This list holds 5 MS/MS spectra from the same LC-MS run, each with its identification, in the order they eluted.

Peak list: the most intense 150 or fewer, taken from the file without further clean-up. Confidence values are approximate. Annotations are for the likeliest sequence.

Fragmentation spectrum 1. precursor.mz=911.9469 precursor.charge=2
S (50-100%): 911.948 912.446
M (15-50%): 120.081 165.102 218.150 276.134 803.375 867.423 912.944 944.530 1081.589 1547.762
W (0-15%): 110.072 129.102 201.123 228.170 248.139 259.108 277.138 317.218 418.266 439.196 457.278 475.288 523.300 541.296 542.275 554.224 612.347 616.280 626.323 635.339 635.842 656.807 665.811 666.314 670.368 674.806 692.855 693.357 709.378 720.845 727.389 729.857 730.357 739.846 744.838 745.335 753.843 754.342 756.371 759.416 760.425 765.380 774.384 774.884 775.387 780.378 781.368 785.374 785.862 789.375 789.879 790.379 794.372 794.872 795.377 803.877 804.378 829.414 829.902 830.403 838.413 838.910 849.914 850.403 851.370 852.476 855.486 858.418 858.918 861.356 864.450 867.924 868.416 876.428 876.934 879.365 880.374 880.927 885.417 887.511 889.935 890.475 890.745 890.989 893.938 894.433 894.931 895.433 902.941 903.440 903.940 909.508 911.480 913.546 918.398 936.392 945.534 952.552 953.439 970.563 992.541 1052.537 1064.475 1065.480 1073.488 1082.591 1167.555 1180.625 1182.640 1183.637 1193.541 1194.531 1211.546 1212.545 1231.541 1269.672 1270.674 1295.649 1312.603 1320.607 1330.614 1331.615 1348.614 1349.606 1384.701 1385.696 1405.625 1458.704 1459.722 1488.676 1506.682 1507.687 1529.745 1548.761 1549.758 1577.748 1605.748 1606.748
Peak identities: 218.150 y2; 317.218 y3; 418.266 y4; 475.288 y5; 612.347 y6; 759.416 y7; 887.511 y8; 944.530 y9; 1081.589 y10; 541.296 y10^2; 1182.640 y11; 1269.672 y12; 635.339 y12^2; 1384.701 y13; 692.855 y13^2; 1547.762 y14; 774.384 y14^2; 838.413 y15^2; 276.134 b2; 439.196 b3; 554.224 b4; 879.365 b7; 936.392 b8; 1064.475 b9; 1211.546 b10; 1348.614 b11; 674.806 b11^2; 1405.625 b12; 1506.682 b13; 753.843 b13^2; 1605.748 b14; 803.375 b14^2; 867.423 b15^2; 201.123 y2-NH3; 457.278 y5-H2O; 1529.745 y14-H2O; 765.380 y14-H2O^2; 829.414 y15-H2O^2; 829.902 y15-NH3^2; 259.108 b2-NH3; 861.356 b7-H2O; 1193.541 b10-H2O; 1488.676 b13-H2O; 744.838 b13-H2O^2; 794.372 b14-H2O^2; 858.418 b15-H2O^2; 858.918 b15-NH3^2; 248.139 a2; 851.370 a7; 1320.607 a11; 1577.748 a14; 902.941 p-H2O^2; 911.948 p^2; 228.170 int VK; 110.072 immonium H; 120.081 immonium F; 277.138 b2+i; 635.842 y12^2+i; 693.357 y13^2+i; 745.335 b13-H2O^2+i; 754.342 b13^2+i; 760.425 y7+i; 774.884 y14^2+i; 775.387 y14^2+2i; 794.872 b14-H2O^2+i; 795.377 b14-H2O^2+2i; 803.877 b14^2+i; 804.378 b14^2+2i; 830.403 y15-NH3^2+i; 838.910 y15^2+i; 867.924 b15^2+i; 880.374 b7+i; 903.440 p-H2O^2+i; 903.940 p-H2O^2+2i; 912.446 p^2+i; 912.944 p^2+2i; 945.534 y9+i; 1065.480 b9+i; 1082.591 y10+i; 1183.637 y11+i; 1212.545 b10+i; 1270.674 y12+i; 1349.606 b11+i; 1385.696 y13+i; 1507.687 b13+i; 1548.761 y14+i; 1549.758 y14+2i; 1606.748 b14+i
Plausible peptides:
- FQYDSTHGKFHGTVKA: 99%
Mods: none | Elemental formula: C83H119N23O24 | Calculated mass: 1821.8798 Da | Mass error: -0.3 ppm | Matched intensity: 79% | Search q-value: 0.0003 | From protein: Glyceraldehyde-3-phosphate dehydrogenase (GAPDH, P04406)

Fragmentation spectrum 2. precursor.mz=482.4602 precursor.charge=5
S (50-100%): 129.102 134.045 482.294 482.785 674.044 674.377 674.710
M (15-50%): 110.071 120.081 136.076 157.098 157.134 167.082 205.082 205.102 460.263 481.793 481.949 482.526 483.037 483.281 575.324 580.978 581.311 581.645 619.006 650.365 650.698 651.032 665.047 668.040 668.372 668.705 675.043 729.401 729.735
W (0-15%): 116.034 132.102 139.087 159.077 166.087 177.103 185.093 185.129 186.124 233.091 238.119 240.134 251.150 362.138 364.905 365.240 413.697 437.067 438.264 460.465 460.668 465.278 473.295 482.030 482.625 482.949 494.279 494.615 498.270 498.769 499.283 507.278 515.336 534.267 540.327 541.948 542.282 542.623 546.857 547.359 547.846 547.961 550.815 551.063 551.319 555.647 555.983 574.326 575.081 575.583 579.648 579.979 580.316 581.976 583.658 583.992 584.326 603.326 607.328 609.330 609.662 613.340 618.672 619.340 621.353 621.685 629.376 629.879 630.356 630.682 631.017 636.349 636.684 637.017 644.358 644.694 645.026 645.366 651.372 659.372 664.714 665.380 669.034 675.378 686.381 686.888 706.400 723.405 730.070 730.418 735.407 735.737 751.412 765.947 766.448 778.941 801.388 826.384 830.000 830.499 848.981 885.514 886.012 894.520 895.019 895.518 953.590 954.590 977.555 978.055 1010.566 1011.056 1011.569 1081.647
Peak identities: 134.045 y1; 205.082 y2; 735.407 y15^2; 362.138 b3; 826.384 b8; 413.697 b8^2; 534.267 b10^2; 583.658 b17^3; 621.353 b18^3; 650.365 b19^3; 1010.566 b20^2; 674.044 b20^3; 706.400 b21^3; 116.034 y1-H2O; 205.102 a2; 110.071 immonium H; 583.992 b17^3+i; 584.326 b17^3+2i; 621.685 b18^3+i; 650.698 b19^3+i; 651.032 b19^3+2i; 651.372 b19^3+3i; 674.377 b20^3+i; 674.710 b20^3+2i; 675.043 b20^3+3i
Plausible peptides:
- TMEKAGAHLQGGAKRVIISAPSAD: 99%
Mods: none | Elemental formula: C102H174N32O33S | Calculated mass: 2407.2642 Da | Mass error: +0.2 ppm | Matched intensity: 28% | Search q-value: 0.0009 | From protein: Glyceraldehyde-3-phosphate dehydrogenase (GAPDH, P04406)

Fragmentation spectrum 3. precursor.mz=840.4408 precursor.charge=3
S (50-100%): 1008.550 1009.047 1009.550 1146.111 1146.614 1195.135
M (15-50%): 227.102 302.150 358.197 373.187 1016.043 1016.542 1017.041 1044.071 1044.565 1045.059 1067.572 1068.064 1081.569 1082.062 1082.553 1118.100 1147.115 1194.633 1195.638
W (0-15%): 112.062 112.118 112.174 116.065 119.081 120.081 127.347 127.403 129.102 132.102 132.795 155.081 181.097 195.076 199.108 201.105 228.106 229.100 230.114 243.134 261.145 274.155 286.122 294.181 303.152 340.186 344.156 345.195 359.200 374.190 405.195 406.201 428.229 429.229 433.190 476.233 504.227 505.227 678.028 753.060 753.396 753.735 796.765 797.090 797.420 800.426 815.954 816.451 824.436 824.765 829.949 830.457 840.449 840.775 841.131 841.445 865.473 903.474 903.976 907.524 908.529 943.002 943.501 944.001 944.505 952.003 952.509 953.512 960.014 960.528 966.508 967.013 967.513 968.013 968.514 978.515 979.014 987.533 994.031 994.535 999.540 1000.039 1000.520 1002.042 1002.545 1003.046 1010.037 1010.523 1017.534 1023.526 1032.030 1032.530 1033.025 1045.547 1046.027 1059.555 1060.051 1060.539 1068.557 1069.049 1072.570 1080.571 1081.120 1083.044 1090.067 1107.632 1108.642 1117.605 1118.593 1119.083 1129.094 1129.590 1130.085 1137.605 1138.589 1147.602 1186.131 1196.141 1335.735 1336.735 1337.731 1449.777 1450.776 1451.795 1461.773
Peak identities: 132.102 y1; 261.145 y2; 358.197 y3; 1461.773 y13; 903.474 y16^2; 960.014 y17^2; 1008.550 y18^2; 1044.071 y19^2; 1117.605 y20^2; 1146.111 y21^2; 796.765 y22^3; 229.100 b2; 286.122 b3; 433.190 b4; 504.227 b5; 1032.030 b19^2; 1081.569 b20^2; 243.134 y2-H2O; 340.186 y3-H2O; 800.426 y14-H2O^2; 999.540 y18-H2O^2; 1000.039 y18-NH3^2; 1137.605 y21-NH3^2; 1186.131 y22-NH3^2; 1023.526 b19-NH3^2; 1072.570 b20-H2O^2; 201.105 a2; 405.195 a4; 476.233 a5; 155.081 int PG; 199.108 int PE-CO; 227.102 int PE; 302.150 int PGF; 373.187 int PGFA; 120.081 immonium F; 228.106 int PE+i; 303.152 int PGF+i; 359.200 y3+i; 374.190 int PGFA+i; 406.201 a4+i; 505.227 b5+i; 903.976 y16^2+i; 1009.047 y18^2+i; 1009.550 y18^2+2i; 1032.530 b19^2+i; 1033.025 b19^2+2i; 1044.565 y19^2+i; 1045.059 y19^2+2i; 1082.062 b20^2+i; 1118.100 y20^2+i; 1118.593 y20^2+2i; 1146.614 y21^2+i; 1147.115 y21^2+2i
Plausible peptides:
- MPGFAPLTSRGSQQYRALTVPEL: 99%
Mods: none | Elemental formula: C112H179N31O33S | Calculated mass: 2518.3002 Da | Mass error: +0.1 ppm | Matched intensity: 57% | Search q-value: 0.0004
Probably mixed in: TQNPMVTGTSVLGVKF (2+, m/z 839.95): 230.114 b2; 294.181 y2; 344.156 b3; 907.524 y9; 1335.735 y13; 1449.777 y14

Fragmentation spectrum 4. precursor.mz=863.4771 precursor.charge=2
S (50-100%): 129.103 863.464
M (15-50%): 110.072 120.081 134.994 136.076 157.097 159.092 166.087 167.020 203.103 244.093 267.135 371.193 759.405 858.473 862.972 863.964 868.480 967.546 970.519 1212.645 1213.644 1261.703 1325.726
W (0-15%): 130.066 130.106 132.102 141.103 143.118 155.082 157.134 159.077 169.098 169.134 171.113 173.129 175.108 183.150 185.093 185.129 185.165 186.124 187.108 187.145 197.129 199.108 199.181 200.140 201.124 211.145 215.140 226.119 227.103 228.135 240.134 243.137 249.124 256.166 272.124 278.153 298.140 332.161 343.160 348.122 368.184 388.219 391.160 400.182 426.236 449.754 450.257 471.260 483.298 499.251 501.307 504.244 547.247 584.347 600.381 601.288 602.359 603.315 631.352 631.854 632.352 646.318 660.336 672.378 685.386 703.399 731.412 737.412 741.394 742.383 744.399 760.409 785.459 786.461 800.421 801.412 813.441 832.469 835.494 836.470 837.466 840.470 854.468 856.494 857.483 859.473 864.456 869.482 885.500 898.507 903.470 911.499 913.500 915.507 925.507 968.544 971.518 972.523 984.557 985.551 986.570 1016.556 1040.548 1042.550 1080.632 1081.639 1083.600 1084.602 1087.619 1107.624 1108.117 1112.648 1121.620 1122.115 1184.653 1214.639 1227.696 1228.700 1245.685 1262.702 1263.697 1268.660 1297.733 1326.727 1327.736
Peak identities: 166.087 y1; 267.135 y2; 368.184 y3; 868.480 y8; 967.546 y9; 1080.632 y10; 1227.696 y11; 157.097 b2; 256.166 b3; 371.193 b4; 499.251 b5; 646.318 b6; 759.405 b7; 858.473 b8; 986.570 b9; 1087.619 b10; 1245.685 b12; 249.124 y2-H2O; 741.394 b7-H2O; 742.383 b7-NH3; 840.470 b8-H2O; 129.103 a2; 471.260 a5; 731.412 a7; 854.468 p-H2O^2; 272.124 int GVD; 343.160 int VDQ; 388.219 int KTGT; 391.160 int DQF; 400.182 int GVDQ; 504.244 int DQFL; 120.081 immonium F; 130.106 a2+i; 760.409 b7+i; 859.473 b8+i; 869.482 y8+i; 968.544 y9+i; 1081.639 y10+i; 1228.700 y11+i
Plausible peptides:
- VGVDQFLVKTGTITTF: 99%
Mods: none | Elemental formula: C80H128N18O24 | Calculated mass: 1724.9349 Da | Mass error: +2.8 ppm | Matched intensity: 32% | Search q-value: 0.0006 | From protein: Elongation factor 2 (EEF2, P13639)

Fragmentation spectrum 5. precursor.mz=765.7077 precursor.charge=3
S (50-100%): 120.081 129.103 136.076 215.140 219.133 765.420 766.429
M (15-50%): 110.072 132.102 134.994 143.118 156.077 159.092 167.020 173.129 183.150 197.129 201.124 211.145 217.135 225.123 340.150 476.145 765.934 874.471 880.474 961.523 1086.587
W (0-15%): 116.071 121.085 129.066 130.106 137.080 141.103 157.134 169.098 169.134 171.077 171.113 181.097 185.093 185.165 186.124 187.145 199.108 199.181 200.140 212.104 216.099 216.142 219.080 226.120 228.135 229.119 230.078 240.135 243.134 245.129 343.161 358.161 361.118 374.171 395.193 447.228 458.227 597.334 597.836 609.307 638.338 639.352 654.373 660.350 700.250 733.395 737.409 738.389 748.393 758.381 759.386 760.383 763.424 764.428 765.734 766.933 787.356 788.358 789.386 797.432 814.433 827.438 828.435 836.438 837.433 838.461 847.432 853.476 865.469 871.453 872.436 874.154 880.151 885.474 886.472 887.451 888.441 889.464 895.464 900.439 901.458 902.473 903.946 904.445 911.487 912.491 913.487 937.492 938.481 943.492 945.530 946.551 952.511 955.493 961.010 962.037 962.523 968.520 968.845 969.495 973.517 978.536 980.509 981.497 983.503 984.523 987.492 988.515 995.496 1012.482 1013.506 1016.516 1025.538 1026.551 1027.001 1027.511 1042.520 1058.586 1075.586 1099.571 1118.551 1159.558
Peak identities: 132.102 y1; 219.133 y2; 827.438 y7; 955.493 y8; 1118.551 y9; 903.946 y15^2; 969.495 y16^2; 1027.001 y17^2; 243.134 b2; 358.161 b3; 201.124 y2-H2O; 937.492 y8-H2O; 938.481 y8-NH3; 895.464 y15-NH3^2; 225.123 b2-H2O; 340.150 b3-H2O; 700.250 b6-H2O; 1012.482 b9-H2O; 1159.558 b10-H2O; 215.140 a2; 343.161 int NDI; 361.118 int DMN; 476.145 int DMND; 120.081 immonium F; 136.076 immonium Y; 121.085 immonium F+i; 137.080 immonium Y+i; 216.142 a2+i; 828.435 y7+i; 904.445 y15^2+i; 1027.511 y17^2+i
Plausible peptides:
- EIDMNDIKAFYQKM(+15.99)YGISL: 90%
Mods: oxidation on M14 | Elemental formula: C103H159N23O32S2 | Calculated mass: 2294.0963 Da | Mass error: +2.2 ppm | Matched intensity: 31% | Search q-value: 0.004 | From protein: Annexin A1 (ANXA1, P04083)

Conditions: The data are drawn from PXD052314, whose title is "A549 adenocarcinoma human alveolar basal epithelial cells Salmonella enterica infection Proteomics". The study's record names Escherichia coli and Homo sapiens. The study asks whether proteasome-derived peptides act as antimicrobial defense peptides and how proteasome composition changes during bacterial infection. A549 lung epithelial cells were infected with Salmonella enterica for 1 or 4 hours in triplicate and analysed by whole-cell shotgun proteomics, peptidomics of proteasome-derived peptides (MAPP) and proteasome pull-down proteomics. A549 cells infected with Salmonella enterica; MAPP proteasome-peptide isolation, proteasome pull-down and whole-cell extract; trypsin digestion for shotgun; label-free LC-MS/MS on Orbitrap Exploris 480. The sample: strain: A549; material: cells. No protease step here; the peptides were measured undigested. Instrument and fragmentation method: Orbitrap Exploris 480, HCD.